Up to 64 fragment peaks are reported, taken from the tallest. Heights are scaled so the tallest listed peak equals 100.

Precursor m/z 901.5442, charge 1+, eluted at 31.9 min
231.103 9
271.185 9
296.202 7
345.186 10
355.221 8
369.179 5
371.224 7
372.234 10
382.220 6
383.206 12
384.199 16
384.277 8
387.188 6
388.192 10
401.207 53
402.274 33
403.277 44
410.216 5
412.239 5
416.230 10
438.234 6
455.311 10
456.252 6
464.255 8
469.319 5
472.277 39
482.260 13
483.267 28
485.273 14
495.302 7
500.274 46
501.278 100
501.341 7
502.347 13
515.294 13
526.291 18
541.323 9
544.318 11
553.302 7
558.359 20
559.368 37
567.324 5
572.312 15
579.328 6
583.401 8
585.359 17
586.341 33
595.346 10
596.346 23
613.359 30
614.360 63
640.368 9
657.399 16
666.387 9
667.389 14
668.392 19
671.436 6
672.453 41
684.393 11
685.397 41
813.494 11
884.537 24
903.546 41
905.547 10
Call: TEIGVLAKA
Reliability: 0.99
Modifications: none
Share of listed intensity explained: 30%
Bonds covered: 6 of 8
Observed mass: 900.537 Da
Identified fragments: [(231.103, "b2"), (383.206, "b4-H2O"), (401.207, "b4"), (402.274, "y4"), (472.277, "a5"), (482.260, "b5-H2O"), (500.274, "b5"), (501.341, "y5"), (541.323, "y6-NH3"), (558.359, "y6"), (585.359, "a6"), (595.346, "b6-H2O"), (613.359, "b6"), (666.387, "b7-H2O"), (671.436, "y7"), (684.393, "b7"), (884.537, "precursor-NH3")]

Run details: Material from Homo sapiens was analysed. The sample: material: pancreatic islets; clinical group: non-diabetic donor; treatment: none (untreated); extract: HLA class I-bound peptides (W6/32 immunoprecipitation). Protease treatment was omitted before the peptides were measured. Data were collected on timsTOF SCP.